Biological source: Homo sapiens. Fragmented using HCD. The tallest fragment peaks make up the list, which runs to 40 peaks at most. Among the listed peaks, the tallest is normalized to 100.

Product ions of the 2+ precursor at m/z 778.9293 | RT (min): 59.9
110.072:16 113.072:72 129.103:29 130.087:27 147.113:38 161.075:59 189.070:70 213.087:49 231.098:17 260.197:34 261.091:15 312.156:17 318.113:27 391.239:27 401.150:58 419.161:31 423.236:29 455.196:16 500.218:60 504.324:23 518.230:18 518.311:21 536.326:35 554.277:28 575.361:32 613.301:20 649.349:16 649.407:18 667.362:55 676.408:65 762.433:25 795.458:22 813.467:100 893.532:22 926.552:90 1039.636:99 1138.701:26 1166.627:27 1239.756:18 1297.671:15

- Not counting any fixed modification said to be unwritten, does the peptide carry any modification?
  No.

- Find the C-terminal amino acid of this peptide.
  That is lysine (K).

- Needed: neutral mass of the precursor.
  Computed: 1555.844 Da. Method: (m/z − 1.00728) × 2.

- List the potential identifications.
  GMETVILHTALMLK
Certainty: very strong

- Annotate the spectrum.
  813.467 [y7+] | 1039.636 [y9+] | 926.552 [y8+] | 189.070 [b2+] | 676.408 [y6+] | 500.218 [b5-H2O+] | 161.075 [a2+] | 401.150 [b4-H2O+] | 213.087 [int(ET-H2O)] | 147.113 [y1+] | 260.197 [y2+] | 575.361 [y5+] | 419.161 [b4+] | 129.103 [y1-H2O+] | 423.236 [int(LHTA)] | 1166.627 [b11+] | 130.087 [y1-NH3+] | 318.113 [b3+] | 391.239 [y3+] | 1138.701 [y10+] | 504.324 [y4+] | 795.458 [y7-H2O+] | 613.301 [b6-H2O+] | 518.230 [b5+] | 1239.756 [y11+] | 231.098 [int(ET)] | 110.072 [H immonium] | 1297.671 [b12+] | 261.091 [int(ME)]

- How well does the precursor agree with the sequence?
  theoretical_mz=778.9306; error=-1.6 ppm.

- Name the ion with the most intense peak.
  m/z: 813.467 | Ion: y7+ | Description: the last 7 residues (HTALMLK), charge 1+

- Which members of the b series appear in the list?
  b2, b3, b4, b5, b11 and b12.

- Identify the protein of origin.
  DENN domain-containing protein 10 (DENND10, Q8TCE6), residues 167 to 180 (other genes whose proteins hold it: 1).